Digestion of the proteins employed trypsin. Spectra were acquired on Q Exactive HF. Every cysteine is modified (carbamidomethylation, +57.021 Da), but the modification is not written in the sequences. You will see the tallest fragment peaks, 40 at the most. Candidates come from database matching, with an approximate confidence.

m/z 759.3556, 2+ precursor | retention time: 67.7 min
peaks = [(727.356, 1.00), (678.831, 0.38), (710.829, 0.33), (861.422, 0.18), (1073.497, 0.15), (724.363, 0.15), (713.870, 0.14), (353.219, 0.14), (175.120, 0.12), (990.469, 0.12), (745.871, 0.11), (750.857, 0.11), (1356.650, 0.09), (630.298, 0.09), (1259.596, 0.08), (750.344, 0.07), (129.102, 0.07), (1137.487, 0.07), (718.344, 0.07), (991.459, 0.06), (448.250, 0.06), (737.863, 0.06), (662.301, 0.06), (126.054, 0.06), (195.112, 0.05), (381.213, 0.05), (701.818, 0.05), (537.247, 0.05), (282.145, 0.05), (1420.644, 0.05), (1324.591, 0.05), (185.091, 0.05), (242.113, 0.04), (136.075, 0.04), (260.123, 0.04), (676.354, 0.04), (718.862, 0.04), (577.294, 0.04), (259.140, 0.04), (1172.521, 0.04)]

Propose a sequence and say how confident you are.
1. PPSVM(ox)EHFETATR	0.99

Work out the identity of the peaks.
727.356 -> precursor-CH4SO^2; 678.831 -> y_12-CH4SO^2; 710.829 -> y_12^2; 861.422 -> y_7; 1073.497 -> y_9-CH4SO; 724.363 -> y_6; 353.219 -> a_4; 175.120 -> y_1; 990.469 -> y_8; 1356.650 -> y_12-CH4SO; 1259.596 -> y_11-CH4SO; 750.344 -> precursor-H2O^2; 1137.487 -> y_9; 448.250 -> y_4; 662.301 -> y_11^2; 195.112 -> b_2; 381.213 -> b_4; 701.818 -> y_12-H2O^2; 282.145 -> b_3; 1420.644 -> y_12; 577.294 -> y_5; 259.140 -> y_2-NH3